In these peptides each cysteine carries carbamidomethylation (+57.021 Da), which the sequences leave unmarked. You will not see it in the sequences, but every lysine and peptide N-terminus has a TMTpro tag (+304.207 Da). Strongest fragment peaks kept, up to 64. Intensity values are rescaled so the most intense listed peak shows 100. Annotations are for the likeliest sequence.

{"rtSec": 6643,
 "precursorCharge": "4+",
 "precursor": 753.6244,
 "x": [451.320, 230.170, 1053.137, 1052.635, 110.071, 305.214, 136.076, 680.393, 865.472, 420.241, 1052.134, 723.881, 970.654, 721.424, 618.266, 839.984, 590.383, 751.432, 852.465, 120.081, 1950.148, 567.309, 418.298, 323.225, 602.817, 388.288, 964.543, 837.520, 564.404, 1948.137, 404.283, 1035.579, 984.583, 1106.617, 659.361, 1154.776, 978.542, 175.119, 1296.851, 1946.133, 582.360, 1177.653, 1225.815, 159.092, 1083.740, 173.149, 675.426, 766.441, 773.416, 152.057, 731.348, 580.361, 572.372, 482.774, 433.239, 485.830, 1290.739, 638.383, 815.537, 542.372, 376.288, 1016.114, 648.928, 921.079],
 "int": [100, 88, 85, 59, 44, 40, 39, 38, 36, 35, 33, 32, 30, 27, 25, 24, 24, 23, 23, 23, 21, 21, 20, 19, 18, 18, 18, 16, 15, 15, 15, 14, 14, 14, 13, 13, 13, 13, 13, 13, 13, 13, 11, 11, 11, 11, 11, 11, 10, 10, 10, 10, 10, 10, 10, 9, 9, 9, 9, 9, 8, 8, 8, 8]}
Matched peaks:
175.119 y1+ +R
618.266 y5+
731.348 y6+ +L
602.817 b8++
659.361 b9++ +L
723.881 b10++ +E
773.416 b11++ +V
110.071 immonium H
136.076 immonium Y
305.214 cleaved tag
Interpretation: ALGYHTQELEVYQELSDLPGECR (0.90)
Calculated monoisotopic mass: 3010.4667 Da; Error: +0.6 ppm; Share of listed intensity explained: 18%; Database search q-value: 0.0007; From protein: Tetratricopeptide repeat protein 28 (TTC28, Q96AY4); Location: 773-795; Organism: Homo sapiens; Observed mass: 3010.468 Da; Stretches of unproven order: A1-E8, Y12-D17, P19-C22

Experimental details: Sample from Homo sapiens. Proteins were cut into peptides with trypsin. Tandem mass spectra were obtained on Orbitrap Exploris 480 by means of HCD fragmentation.